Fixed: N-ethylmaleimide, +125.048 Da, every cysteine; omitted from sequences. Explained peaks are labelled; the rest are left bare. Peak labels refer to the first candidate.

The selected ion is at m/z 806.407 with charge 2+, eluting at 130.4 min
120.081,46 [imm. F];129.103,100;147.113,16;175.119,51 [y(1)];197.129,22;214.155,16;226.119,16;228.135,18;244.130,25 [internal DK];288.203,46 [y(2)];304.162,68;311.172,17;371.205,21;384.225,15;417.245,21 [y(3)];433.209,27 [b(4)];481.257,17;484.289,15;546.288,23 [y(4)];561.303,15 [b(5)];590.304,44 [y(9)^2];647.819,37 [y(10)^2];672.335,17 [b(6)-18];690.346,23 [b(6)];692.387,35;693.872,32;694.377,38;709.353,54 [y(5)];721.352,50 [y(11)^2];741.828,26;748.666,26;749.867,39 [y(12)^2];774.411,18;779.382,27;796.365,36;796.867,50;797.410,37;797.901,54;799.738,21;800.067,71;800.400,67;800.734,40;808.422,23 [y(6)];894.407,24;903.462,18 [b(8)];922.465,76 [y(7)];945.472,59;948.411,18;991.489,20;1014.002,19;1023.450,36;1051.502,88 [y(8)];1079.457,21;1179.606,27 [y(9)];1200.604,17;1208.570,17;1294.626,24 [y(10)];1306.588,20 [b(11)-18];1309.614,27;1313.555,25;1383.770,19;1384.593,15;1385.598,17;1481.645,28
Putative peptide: LGFDKENVYEELR - 0.99
Matched intensity: 38% | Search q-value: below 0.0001 | Stretches of unproven order: none
Another precursor seems to contribute: QLFHPEQLITGKEDAANNYAR (3+, m/z 805.74): 779.382 -> y(7), 894.407 -> y(8), 1023.450 -> y(9), 1208.570 -> y(11), 1309.614 -> y(12)

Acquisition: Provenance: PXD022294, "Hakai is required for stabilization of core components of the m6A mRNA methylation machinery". Sample source (organism): Drosophila melanogaster. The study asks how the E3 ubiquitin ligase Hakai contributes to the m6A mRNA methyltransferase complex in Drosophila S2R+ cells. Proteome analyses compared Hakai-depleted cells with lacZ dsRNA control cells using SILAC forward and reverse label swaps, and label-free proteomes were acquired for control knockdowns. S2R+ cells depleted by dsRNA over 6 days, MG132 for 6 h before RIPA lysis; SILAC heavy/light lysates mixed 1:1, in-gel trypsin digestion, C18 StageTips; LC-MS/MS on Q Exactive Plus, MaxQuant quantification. Conditions of this sample: strain: S2R+; material: cells; genotype: control knockdown (lacZ dsRNA). The proteins were cleaved with trypsin. Mass spectrometer: Q Exactive Plus. Fragmentation method: HCD.